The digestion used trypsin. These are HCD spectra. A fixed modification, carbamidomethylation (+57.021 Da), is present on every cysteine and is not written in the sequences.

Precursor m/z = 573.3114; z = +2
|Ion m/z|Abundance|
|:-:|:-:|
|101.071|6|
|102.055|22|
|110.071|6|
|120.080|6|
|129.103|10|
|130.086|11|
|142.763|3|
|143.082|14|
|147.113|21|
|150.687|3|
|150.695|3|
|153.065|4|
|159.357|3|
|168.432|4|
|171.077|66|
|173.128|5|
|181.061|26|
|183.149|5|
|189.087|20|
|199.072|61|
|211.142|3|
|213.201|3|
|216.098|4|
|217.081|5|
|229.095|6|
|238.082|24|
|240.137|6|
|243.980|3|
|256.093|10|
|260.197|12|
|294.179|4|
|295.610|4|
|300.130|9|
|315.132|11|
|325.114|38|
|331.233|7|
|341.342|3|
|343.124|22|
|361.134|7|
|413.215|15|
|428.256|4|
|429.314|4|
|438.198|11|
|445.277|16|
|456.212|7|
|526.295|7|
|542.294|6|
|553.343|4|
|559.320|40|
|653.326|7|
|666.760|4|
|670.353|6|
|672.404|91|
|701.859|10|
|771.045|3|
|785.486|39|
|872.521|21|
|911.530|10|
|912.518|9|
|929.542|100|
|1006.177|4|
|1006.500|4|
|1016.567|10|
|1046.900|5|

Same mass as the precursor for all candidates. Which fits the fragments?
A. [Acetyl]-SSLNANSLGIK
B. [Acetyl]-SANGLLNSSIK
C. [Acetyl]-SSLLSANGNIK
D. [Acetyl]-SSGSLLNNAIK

(D)
Matched fragment ions of the b and y series: 5 for A, 4 for B, 5 for C and 12 for D.

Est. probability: 99%
Ion assignments: 102.055 is a1 | 129.103 is y1-H2O | 130.086 is y1-NH3 | 147.113 is y1 | 189.087 is a2 | 199.072 is b2-H2O | 217.081 is b2 | 229.095 is int NN | 256.093 is b3-H2O | 260.197 is y2 | 300.130 is int NNA | 331.233 is y3 | 343.124 is b4-H2O | 361.134 is b4 | 413.215 is int LNNA | 428.256 is y4-NH3 | 445.277 is y4 | 456.212 is b5-H2O | 542.294 is y5-NH3 | 559.320 is y5 | 672.404 is y6 | 785.486 is y7 | 872.521 is y8 | 911.530 is y9-H2O | 912.518 is y9-NH3 | 929.542 is y9 | 1016.567 is y10